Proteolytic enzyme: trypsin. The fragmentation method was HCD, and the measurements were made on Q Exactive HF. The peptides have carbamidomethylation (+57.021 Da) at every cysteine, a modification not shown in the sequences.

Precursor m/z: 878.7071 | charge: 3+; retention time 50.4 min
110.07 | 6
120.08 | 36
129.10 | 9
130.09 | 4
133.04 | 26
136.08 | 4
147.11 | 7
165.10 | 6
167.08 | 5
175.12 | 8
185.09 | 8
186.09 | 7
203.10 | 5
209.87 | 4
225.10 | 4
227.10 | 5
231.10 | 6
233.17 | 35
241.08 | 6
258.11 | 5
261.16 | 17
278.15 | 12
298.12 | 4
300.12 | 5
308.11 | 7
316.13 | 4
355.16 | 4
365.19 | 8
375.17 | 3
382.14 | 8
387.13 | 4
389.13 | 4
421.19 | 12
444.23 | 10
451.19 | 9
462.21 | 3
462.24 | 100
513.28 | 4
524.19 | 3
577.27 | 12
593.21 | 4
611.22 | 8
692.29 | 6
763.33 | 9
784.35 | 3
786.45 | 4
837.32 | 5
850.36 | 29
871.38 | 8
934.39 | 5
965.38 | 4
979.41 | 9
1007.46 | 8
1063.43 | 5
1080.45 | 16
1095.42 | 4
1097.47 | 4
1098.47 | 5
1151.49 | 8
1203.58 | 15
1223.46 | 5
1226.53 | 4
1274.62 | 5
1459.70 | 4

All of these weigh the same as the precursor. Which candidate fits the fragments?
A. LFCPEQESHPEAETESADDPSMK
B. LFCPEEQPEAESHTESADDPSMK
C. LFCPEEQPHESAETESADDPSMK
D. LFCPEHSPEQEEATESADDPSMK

D; LFCPEHSPEQEEATESADDPSMK. In terms of matched b and y ions, the counts are 12 for A, 12 for B, 12 for C and 16 for D.

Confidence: 0.99
Identified fragments: y1 = 147.11; y2 = 278.15; y3 = 365.19; y4 = 462.24; y5 = 577.27; y6 = 692.29; y7 = 763.33; y8 = 850.36; y9 = 979.41; y10 = 1080.45; y11 = 1151.49; b2 = 261.16; b3 = 421.19; b6 = 784.35; b7 = 871.38; b9 = 1097.47; y1-H2O = 129.10; y1-NH3 = 130.09; y4-H2O = 444.23; y10-NH3 = 1063.43; a2 = 233.17; int SP-H2O = 167.08; int SP = 185.09; int TE-CO = 203.10; int HS = 225.10; int PE = 227.10; int TE = 231.10; int EQ = 258.11; int PSM-H2O = 298.12; int DPS = 300.12; int FC = 308.11; int PSM = 316.13; int PEQ = 355.16; int CPE = 387.13; int SADD = 389.13; int PEHS = 451.19; int CPEH = 524.19; imm H = 110.07; imm F = 120.08; imm C(cam) = 133.04; b9 iso1 = 1098.47